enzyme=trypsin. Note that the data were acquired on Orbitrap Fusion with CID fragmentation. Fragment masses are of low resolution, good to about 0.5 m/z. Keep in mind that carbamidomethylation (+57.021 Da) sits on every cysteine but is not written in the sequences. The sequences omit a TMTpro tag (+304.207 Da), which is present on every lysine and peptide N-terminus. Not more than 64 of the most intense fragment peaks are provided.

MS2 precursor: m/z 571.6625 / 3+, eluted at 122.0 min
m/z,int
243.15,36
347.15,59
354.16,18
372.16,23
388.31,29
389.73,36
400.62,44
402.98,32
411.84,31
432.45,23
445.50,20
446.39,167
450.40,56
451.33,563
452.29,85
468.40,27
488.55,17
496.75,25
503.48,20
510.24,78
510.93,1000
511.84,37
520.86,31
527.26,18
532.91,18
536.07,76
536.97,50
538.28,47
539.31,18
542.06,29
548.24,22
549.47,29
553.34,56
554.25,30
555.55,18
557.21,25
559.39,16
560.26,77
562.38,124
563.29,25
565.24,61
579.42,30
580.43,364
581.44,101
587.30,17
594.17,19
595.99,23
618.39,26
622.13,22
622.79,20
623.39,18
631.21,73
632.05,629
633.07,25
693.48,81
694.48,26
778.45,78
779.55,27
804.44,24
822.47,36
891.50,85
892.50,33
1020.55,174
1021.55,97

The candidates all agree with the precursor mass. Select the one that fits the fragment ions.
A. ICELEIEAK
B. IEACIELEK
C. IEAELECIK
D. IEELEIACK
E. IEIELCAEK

B fits best.

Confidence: 0.99
Labelled peaks:
- y1, 451.33
- y2, 580.43
- y3, 693.48
- y4, 822.47
- y4^2+, 411.84
- y5^2+, 468.40
- y6^2+, 548.24
- b3, 618.39
- b4, 778.45
- b4^2+, 389.73
- b5, 891.50
- b5^2+, 446.39
- b6, 1020.55
- b6^2+, 510.93
- b8^2+, 632.05
- y2-H2O, 562.38
- y1 isotope, 452.29
- y2-H2O isotope, 563.29
- y2 isotope, 581.44
- y3 isotope, 694.48
- b4 isotope, 779.55
- b5 isotope, 892.50
- b6 isotope, 1021.55